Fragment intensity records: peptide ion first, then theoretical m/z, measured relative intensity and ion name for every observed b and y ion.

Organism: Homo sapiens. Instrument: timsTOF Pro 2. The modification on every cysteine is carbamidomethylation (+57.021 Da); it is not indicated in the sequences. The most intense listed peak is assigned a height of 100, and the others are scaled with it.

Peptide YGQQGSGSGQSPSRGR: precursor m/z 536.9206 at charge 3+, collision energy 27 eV
```text
	232.140 = 44 <y2>
	330.183 = 49 <y6++>
	349.151 = 41 <b3>
	422.723 = 38 <y8++>
	466.239 = 30 <y9++>
	477.209 = 50 <b4>
	494.750 = 31 <y10++>
	534.231 = 27 <b5>
	538.266 = 38 <y11++>
	566.776 = 64 <y12++>
	621.263 = 22 <b6>
	630.806 = 64 <y13++>
	694.835 = 48 <y14++>
	723.346 = 100 <y15++>
```

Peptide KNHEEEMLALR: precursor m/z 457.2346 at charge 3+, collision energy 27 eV
```text
	288.203 = 39 <y2>
	319.648 = 53 <b5++>
	359.240 = 100 <y3>
	380.204 = 18 <b3>
	384.170 = 34 <b6++>
	449.690 = 42 <b7++>
	472.324 = 97 <y4>
	509.247 = 36 <b4>
	564.279 = 18 <y9++>
	603.365 = 47 <y5>
	621.301 = 51 <y10++>
	638.289 = 24 <b5>
	732.407 = 19 <y6>
	767.332 = 48 <b6>
	861.450 = 29 <y7>
	898.372 = 47 <b7>
```

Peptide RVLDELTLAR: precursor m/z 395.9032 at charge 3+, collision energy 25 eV
```text
	246.156 = 23 <y2>
	359.240 = 44 <y3>
	369.261 = 17 <b3>
	414.235 = 15 <b7++>
	460.288 = 100 <y4>
	484.288 = 50 <b4>
	573.372 = 11 <y5>
	613.330 = 93 <b5>
	702.414 = 9 <y6>
	726.414 = 40 <b6>
	817.441 = 7 <y7>
	827.462 = 13 <b7>
```

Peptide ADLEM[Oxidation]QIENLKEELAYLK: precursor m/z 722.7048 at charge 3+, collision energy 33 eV
```text
	260.197 = 27 <y2>
	300.155 = 21 <b3>
	423.260 = 30 <y3>
	429.198 = 100 <b4>
	433.237 = 31 <y7++>
	494.297 = 15 <y4>
	497.284 = 27 <y8++>
	553.826 = 63 <y9++>
	576.233 = 23 <b5>
	607.381 = 40 <y5>
	610.848 = 37 <y10++>
	675.369 = 79 <y11++>
	704.292 = 40 <b6>
	731.911 = 53 <y12++>
	736.424 = 28 <y6>
	795.940 = 60 <y13++>
	817.376 = 17 <b7>
	836.909 = 29 <b14++>
	865.467 = 42 <y7>
	869.458 = 71 <y14++>
	872.427 = 44 <b15++>
	933.979 = 97 <y15++>
	946.419 = 28 <b8>
	953.959 = 30 <b16++>
	990.522 = 21 <y16++>
	993.562 = 28 <y8>
	1048.035 = 58 <y17++>
	1060.462 = 26 <b9>
	1106.646 = 22 <y9>
	1173.546 = 45 <b10>
	1220.688 = 7 <y10>
	1349.731 = 20 <y11>
	1590.874 = 10 <y13>
```

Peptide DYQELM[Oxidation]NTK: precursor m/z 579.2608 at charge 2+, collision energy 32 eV
```text
	248.160 = 5 <y2>
	279.098 = 13 <b2>
	362.203 = 25 <y3>
	407.156 = 10 <b3>
	509.239 = 40 <y4>
	536.199 = 12 <b4>
	622.323 = 65 <y5>
	649.283 = 8 <b5>
	751.365 = 100 <y6>
	796.318 = 1 <b6>
	879.424 = 63 <y7>
	910.361 = 1 <b7>
	1011.409 = 5 <b8>
	1042.487 = 3 <y8>
```

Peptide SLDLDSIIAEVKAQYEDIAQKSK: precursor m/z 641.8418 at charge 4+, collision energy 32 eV
```text
	316.150 = 68 <b3>
	429.234 = 36 <b4>
	490.298 = 39 <y4>
	544.261 = 28 <b5>
	561.336 = 51 <y5>
	674.420 = 30 <y6>
	704.875 = 41 <y12++>
	744.377 = 55 <b7>
	754.409 = 68 <y13++>
	789.446 = 14 <y7>
	818.931 = 47 <y14++>
	854.449 = 100 <y15++>
	910.991 = 47 <y16++>
	918.489 = 62 <y8>
	967.533 = 17 <y17++>
	1011.049 = 50 <y18++>
	1068.563 = 49 <y19++>
	1081.552 = 14 <y9>
	1209.611 = 34 <y10>
	1209.624 = 30 <b22++>
	1280.648 = 43 <y11>
	1284.705 = 31 <b12>
```

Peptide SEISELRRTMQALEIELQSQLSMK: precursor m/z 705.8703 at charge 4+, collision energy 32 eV
```text
	365.185 = 15 <y3>
	467.755 = 58 <y8++>
	478.269 = 36 <y4>
	588.818 = 100 <y10++>
	606.328 = 34 <y5>
	693.360 = 35 <y6>
	758.401 = 37 <b13++>
	821.419 = 53 <y7>
	822.922 = 31 <b14++>
	879.464 = 48 <b15++>
	934.503 = 18 <y8>
	943.986 = 61 <b16++>
	1063.545 = 24 <y9>
	1108.073 = 49 <b19++>
```

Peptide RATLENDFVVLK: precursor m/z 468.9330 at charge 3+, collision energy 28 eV
```text
	260.197 = 47 <y2>
	359.265 = 41 <y3>
	442.277 = 34 <b4>
	458.334 = 69 <y4>
	571.320 = 100 <b5>
	605.402 = 62 <y5>
	685.363 = 39 <b6>
	720.429 = 37 <y6>
	800.390 = 69 <b7>
	834.472 = 34 <y7>
	947.458 = 42 <b8>
	1145.595 = 44 <b10>
```

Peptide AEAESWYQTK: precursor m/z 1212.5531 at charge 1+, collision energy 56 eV
```text
	248.160 = 36 <y2>
	376.219 = 96 <y3>
	488.199 = 84 <b5>
	539.282 = 67 <y4>
	674.278 = 55 <b6>
	725.362 = 40 <y5>
	812.394 = 100 <y6>
	837.341 = 55 <b7>
	941.436 = 78 <y7>
	965.400 = 95 <b8>
	1012.473 = 12 <y8>
	1066.448 = 30 <b9>
	1141.516 = 63 <y9>
```

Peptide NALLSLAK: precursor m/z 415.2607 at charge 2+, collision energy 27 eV
```text
	218.150 = 42 <y2>
	299.171 = 39 <b3>
	331.234 = 44 <y3>
	418.266 = 81 <y4>
	531.350 = 71 <y5>
	644.434 = 100 <y6>
	715.471 = 30 <y7>
```